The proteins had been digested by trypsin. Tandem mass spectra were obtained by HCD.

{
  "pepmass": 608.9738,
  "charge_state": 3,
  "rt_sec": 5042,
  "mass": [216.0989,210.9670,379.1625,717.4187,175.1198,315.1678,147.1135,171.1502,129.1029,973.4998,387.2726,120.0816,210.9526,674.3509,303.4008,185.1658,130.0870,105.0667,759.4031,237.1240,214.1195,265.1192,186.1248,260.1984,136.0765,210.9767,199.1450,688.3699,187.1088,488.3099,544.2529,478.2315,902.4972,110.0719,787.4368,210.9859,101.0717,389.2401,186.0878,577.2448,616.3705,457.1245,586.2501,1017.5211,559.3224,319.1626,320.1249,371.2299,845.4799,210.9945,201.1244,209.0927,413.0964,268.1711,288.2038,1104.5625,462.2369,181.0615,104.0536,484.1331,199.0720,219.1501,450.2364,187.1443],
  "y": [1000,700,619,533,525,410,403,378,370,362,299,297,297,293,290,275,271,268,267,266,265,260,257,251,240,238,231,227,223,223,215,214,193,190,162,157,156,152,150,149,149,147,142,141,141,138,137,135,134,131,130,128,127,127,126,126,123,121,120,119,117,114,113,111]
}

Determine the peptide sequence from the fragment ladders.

With m/z 608.9738 and charge 3+, the precursor has a neutral mass of 1823.900 Da.

y series | from C-terminus | start H2O + H+ (19.018):
y1 147.1135: +128.0957 = K
y2 260.1984: +113.0849 = L/I
y3 389.2401: +129.0417 = E
y4 488.3099: +99.0698 = V
y5 616.3705: +128.0606 = Q
y6 717.4187: +101.0482 = T
y7 845.4799: +128.0612 = Q
y8 902.4972: +57.0173 = G
y9 1017.5211: +115.0239 = D
y10 1104.5625: +87.0414 = S
Step from the final y ion to the whole peptide (MH+): 720.34 = an unassigned stretch

b series, read from the N-terminus, starting from a proton (1.007):
b2 216.0989: +215.0916 = perhaps N + T, or Q + S (order unknown)
b3 315.1678: +99.0689 = V
b4 462.2369: +147.0691 = F

Across the two ladders, b 462.2369 to the complement of y 1104.5625: 259.11 = perhaps C(+57.02) + V, or M + Q (order unknown)

These singly charged ions give only part of the sequence: [215.0916 Da]VF[259.11 Da]SDGQTQVELK. Read L as L or I.

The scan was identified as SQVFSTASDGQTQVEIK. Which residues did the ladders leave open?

215.0916: SQ, 215.091 by calculation
259.11: STA, 259.117 by calculation
Calculated mass 1823.890 Da; observed 1823.900 Da.

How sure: firm
Fragment assignments:
  101.07 imm. Q
  120.08 imm. F
  129.10 y1-H2O
  130.09 y1-NH3
  147.11 y1
  199.07 b2-NH3
  216.10 b2
  260.20 y2
  315.17 b3
  371.23 y3-H2O
  389.24 y3
  462.24 b4
  488.31 y4
  616.37 y5
  717.42 y6
  845.48 y7
  902.50 y8
  1017.52 y9
  1104.56 y10